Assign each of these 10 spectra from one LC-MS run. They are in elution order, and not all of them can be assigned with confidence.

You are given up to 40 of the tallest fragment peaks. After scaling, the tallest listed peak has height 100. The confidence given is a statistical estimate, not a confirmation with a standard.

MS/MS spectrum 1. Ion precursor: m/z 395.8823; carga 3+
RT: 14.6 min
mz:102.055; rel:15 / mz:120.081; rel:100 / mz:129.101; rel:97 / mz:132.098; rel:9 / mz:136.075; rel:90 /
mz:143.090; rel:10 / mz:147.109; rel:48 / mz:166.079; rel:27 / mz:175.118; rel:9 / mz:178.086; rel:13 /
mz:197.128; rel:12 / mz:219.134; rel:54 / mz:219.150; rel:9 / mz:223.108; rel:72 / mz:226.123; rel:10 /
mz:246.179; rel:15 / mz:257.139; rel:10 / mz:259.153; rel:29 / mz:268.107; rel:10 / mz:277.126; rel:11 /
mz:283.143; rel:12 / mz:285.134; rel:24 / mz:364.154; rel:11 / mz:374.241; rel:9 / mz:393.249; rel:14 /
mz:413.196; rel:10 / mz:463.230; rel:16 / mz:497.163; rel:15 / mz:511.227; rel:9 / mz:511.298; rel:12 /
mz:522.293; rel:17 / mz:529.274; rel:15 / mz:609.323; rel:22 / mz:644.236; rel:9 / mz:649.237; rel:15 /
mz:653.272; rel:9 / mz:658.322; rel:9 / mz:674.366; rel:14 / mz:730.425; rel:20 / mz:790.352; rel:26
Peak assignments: 246.179 = y2 +VK, 393.249 = y3 +F, 197.128 = y3²⁺, 522.293 = y4 +E, 609.323 = y5 +S, 463.230 = b4, 129.101 = y1-H2O, 102.055 = imm E, 120.081 = imm F, 136.075 = imm Y
Peptide: YKGNLSEFVK with an M+1 precursor (0.95)

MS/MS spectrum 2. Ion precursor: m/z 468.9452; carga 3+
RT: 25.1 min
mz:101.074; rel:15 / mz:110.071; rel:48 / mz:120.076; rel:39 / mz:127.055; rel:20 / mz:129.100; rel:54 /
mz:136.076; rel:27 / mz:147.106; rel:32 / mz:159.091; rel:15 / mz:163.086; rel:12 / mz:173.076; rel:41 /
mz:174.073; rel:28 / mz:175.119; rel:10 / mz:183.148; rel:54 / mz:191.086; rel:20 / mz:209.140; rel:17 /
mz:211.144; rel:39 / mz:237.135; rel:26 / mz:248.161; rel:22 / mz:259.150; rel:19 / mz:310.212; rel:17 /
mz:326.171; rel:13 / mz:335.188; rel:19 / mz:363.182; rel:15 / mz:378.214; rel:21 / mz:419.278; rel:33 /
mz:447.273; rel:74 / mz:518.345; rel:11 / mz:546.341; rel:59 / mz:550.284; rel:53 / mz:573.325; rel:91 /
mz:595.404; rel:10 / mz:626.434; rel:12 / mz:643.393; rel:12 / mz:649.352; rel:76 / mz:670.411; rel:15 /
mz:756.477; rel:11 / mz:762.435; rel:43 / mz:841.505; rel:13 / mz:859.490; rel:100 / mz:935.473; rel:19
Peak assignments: 550.284 = y5, 649.352 = y6 +V, 762.435 = y7 +L, 859.490 = y8 +P, 211.144 = b2 +PL, 310.212 = b3 +V, 447.273 = b4 +H, 546.341 = b5 +V, 643.393 = b6 +P, 756.477 = b7 +L, 183.148 = a2, 419.278 = a4, 518.345 = a5, 209.140 = int(VH-CO), 237.135 = int(VH), 110.071 = imm H
Peptide: PLVHVPLVSQTSK (0.99)

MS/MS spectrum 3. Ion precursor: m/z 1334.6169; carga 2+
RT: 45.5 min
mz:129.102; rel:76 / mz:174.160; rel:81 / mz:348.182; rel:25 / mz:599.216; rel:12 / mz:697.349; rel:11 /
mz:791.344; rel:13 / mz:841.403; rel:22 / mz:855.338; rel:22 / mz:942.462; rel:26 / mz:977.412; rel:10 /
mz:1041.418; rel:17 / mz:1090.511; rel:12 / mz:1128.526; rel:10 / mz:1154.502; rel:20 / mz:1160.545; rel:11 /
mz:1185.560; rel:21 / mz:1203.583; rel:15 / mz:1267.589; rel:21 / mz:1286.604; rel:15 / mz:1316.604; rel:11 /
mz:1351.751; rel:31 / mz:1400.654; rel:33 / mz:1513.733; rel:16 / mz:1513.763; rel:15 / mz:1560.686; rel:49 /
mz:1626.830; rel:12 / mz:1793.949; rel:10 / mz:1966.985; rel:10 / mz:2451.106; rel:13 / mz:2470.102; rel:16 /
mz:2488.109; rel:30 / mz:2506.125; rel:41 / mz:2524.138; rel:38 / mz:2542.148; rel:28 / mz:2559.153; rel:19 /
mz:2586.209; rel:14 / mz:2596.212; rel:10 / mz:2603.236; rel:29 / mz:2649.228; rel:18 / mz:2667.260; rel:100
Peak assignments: 348.182 = y4, 697.349 = y7 +SYV, 841.403 = y9 +GS, 942.462 = y10 +T, 1128.526 = y11 +W, 1185.560 = y12 +G, 1286.604 = y13 +T, 1400.654 = y14 +N, 1513.733 = y15 +I, 1626.830 = y16 +L, 599.216 = b5, 855.338 = b8 +ANA, 1041.418 = b9 +W, 1154.502 = b10 +L, 1267.589 = b11 +I, 1160.545 = b21²⁺, 129.102 = y1-H2O, 791.344 = b8-CH4SO, 1090.511 = b10-CH4SO, 1203.583 = b11-CH4SO, 977.412 = b18-NH3²⁺
Peptide: M[Oxidation]AEHNANAWLINTGWTGSSYVSGGK with an M+1 precursor (0.99)

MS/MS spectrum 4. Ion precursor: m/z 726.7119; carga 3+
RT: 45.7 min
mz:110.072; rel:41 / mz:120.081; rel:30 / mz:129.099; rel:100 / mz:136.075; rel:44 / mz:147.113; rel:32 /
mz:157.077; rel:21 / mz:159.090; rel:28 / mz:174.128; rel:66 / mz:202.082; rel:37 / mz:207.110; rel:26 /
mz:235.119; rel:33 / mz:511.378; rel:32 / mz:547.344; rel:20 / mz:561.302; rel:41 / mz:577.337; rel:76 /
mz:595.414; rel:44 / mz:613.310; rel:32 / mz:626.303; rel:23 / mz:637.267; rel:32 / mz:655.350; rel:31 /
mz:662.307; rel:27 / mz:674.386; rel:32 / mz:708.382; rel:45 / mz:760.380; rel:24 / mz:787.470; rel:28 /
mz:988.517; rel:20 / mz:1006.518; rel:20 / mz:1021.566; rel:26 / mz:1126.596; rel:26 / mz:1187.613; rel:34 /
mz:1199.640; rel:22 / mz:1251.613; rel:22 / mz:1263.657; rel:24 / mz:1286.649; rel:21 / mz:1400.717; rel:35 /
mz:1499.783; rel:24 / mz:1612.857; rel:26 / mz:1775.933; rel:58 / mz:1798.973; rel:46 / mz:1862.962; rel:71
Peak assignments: 147.113 = y1 +K, 577.337 = y5, 1126.596 = y10, 1263.657 = y11 +H, 1400.717 = y12 +H, 1499.783 = y13 +V, 1612.857 = y14 +L, 1775.933 = y15 +Y, 1862.962 = y16 +S, 988.517 = y17²⁺ +L, 202.082 = b2 +NS, 1798.973 = y16-CH4SO, 760.380 = b7-NH3, 110.072 = imm H, 120.081 = imm F, 136.075 = imm Y
Peptide: NSLSYLVHHGM[Oxidation]VFVPLGYK with an M+1 precursor (0.99)

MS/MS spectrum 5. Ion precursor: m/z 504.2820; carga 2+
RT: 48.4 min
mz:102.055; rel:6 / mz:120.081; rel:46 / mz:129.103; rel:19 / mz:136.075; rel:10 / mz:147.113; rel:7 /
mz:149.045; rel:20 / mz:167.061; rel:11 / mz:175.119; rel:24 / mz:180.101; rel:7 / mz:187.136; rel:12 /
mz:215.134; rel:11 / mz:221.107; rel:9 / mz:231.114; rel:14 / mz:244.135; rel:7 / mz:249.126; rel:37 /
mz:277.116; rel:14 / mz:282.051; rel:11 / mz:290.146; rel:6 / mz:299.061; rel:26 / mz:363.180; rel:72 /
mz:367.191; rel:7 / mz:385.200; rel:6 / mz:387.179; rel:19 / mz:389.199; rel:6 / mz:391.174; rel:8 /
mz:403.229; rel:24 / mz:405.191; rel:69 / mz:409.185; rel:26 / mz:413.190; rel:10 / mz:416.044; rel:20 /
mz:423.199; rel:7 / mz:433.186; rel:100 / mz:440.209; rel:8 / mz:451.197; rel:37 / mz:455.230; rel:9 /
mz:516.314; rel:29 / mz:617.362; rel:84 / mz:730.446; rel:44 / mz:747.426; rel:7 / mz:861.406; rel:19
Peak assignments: 175.119 = y1 +R, 290.146 = y2 +D, 403.229 = y3 +L, 516.314 = y4 +L, 617.362 = y5 +T, 730.446 = y6 +I, 277.116 = b2 +EF, 102.055 = a1, 249.126 = a2, 120.081 = imm F
Peptide: EFITLLDR with an M+1 precursor (0.99)

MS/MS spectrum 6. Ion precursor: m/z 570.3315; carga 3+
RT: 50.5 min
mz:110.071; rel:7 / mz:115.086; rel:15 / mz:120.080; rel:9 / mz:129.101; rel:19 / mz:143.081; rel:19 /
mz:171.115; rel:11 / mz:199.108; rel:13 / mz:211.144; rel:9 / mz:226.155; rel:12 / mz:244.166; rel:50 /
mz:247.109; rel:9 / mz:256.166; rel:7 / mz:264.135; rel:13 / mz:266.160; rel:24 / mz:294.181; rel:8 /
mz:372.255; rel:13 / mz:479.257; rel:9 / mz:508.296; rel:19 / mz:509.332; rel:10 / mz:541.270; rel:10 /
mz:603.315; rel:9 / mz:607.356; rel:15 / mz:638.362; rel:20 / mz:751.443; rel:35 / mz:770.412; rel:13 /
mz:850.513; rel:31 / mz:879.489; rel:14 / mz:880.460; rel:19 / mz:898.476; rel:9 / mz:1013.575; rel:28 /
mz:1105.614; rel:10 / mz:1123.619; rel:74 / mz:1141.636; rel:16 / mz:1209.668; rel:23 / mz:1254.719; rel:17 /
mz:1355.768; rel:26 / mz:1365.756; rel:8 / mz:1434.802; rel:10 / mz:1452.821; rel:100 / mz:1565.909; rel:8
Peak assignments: 1452.821 = y13, 638.362 = b6, 751.443 = b7 +L, 850.513 = b8 +V, 1434.802 = y13-H2O, 120.080 = b2-NH3²⁺
Peptide: RVSTPPLVRELPTSR with an M+1 precursor (0.35) / VLTKNIQFAHANKPK (0.15)
Different peptides fit this precursor.

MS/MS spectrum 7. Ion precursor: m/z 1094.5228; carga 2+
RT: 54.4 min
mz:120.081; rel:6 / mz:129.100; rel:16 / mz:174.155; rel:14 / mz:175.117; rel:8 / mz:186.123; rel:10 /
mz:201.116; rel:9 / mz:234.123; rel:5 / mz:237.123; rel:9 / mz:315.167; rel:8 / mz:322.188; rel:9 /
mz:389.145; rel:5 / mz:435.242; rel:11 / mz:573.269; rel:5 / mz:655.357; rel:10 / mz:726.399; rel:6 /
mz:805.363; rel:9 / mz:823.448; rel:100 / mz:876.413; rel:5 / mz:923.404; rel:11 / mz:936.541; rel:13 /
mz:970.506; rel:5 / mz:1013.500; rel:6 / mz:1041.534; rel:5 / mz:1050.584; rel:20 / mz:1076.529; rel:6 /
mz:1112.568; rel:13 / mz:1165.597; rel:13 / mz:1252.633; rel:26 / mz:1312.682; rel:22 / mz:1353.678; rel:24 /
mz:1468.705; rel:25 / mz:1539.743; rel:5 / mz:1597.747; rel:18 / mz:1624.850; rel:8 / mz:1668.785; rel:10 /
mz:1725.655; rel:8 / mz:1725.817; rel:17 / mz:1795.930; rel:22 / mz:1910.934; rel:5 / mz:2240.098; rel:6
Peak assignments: 175.117 = y1 +R, 322.188 = y2 +F, 655.357 = y5 +GYI, 726.399 = y6 +A, 823.448 = y7 +P, 936.541 = y8 +L, 1050.584 = y9 +N, 1165.597 = y10 +D, 1252.633 = y11 +S, 1353.678 = y12 +T, 1468.705 = y13 +D, 1597.747 = y14 +E, 1668.785 = y15 +A, 1725.817 = y16 +G, 315.167 = b3 +LSN, 573.269 = b6-NH3, 120.081 = imm F
Peptide: LSNFGAEDTSDNLPAGYIFR with an M+1 precursor (0.99)

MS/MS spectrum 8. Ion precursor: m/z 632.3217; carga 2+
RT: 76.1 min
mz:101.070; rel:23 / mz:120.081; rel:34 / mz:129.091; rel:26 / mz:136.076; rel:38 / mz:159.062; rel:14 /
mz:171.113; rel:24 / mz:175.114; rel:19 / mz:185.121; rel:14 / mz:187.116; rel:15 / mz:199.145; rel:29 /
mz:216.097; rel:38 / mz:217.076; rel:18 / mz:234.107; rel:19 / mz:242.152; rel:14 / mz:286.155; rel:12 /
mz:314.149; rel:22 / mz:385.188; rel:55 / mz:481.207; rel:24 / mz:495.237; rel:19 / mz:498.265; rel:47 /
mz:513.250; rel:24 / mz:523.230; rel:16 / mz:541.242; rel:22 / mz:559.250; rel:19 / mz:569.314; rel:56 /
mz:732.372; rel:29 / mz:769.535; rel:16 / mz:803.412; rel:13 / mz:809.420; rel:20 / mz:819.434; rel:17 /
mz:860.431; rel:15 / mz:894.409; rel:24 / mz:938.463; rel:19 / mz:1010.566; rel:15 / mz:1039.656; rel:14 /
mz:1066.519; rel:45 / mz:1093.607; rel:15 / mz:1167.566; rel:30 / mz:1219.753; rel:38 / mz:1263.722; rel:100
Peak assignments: 234.107 = y2 +QS, 314.149 = b2 +[Delta:H(2)C(2)]-TW, 385.188 = b3 +A, 498.265 = b4 +L, 569.314 = b5 +A, 732.372 = b6 +Y, 803.412 = b7 +A, 860.431 = b8 +G, 216.097 = y2-H2O, 286.155 = a2, 101.070 = imm Q, 136.076 = imm Y
Peptide: [Delta:H(2)C(2)]-TWALAYAGGLQS (0.90)

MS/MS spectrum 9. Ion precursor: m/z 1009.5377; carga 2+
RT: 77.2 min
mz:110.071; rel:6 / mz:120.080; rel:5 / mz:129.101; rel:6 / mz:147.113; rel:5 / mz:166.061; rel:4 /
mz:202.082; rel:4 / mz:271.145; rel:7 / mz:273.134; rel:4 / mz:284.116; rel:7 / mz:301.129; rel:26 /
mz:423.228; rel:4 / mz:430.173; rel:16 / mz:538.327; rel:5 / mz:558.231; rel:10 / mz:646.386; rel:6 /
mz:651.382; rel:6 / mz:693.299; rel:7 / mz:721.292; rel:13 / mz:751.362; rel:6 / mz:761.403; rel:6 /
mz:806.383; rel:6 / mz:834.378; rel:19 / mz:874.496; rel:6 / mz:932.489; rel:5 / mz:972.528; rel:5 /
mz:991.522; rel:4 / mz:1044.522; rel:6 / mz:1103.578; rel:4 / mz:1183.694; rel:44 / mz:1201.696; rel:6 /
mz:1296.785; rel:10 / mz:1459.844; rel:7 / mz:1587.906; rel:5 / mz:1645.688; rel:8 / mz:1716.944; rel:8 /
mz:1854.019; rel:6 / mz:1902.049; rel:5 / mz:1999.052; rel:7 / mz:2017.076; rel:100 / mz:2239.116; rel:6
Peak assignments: 147.113 = y1 +K, 646.386 = y6, 761.403 = y7 +D, 874.496 = y8 +I, 1183.694 = y11 +PLV, 1296.785 = y12 +L, 1459.844 = y13 +Y, 1587.906 = y14 +Q, 1716.944 = y15 +E, 1854.019 = y16 +H, 301.129 = b2 +YH, 430.173 = b3 +E, 558.231 = b4 +Q, 721.292 = b5 +Y, 834.378 = b6 +L, 1044.522 = b8 +PL, 129.101 = y1-H2O, 273.134 = a2, 693.299 = a5, 806.383 = a6, 2017.076 = prec, 538.327 = int(PLVID), 110.071 = imm H
Peptide: YHEQYLPLVIDIIDSAK with an M+1 precursor (0.99)

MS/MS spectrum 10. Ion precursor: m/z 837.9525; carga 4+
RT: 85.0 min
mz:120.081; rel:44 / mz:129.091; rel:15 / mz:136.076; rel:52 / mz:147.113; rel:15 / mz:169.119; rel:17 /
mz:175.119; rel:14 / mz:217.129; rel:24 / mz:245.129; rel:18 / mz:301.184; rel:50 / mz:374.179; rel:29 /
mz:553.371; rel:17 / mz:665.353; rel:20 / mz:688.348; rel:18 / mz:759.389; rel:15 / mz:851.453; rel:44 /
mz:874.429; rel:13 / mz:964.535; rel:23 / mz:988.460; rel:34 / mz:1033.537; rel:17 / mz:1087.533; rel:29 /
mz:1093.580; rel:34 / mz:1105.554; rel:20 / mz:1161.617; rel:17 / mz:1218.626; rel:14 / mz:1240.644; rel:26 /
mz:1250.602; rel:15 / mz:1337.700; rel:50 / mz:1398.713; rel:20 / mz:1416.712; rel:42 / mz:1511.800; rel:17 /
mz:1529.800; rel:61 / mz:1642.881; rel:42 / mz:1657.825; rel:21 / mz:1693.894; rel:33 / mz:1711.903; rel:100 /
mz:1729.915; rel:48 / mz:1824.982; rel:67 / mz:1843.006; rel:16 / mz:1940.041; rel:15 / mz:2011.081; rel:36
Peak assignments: 147.113 = y1 +K, 665.353 = y5, 851.453 = y7 +SV, 964.535 = y8 +L, 1093.580 = y9 +E, 1240.644 = y10 +F, 1337.700 = y11 +P, 1416.712 = b12, 1529.800 = b13 +L, 1642.881 = b14 +L, 1729.915 = b15 +S, 1843.006 = b16 +L, 1940.041 = b17 +P, 2011.081 = b18 +A, 1398.713 = b12-H2O, 1511.800 = b13-H2O, 1711.903 = b15-H2O, 1824.982 = b16-H2O, 245.129 = int(PF), 120.081 = imm F
Peptide: EQTSIHLVELHELLSLPAPFELSVFELEK with an M+1 precursor (0.90)

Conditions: Protease for the digest: trypsin.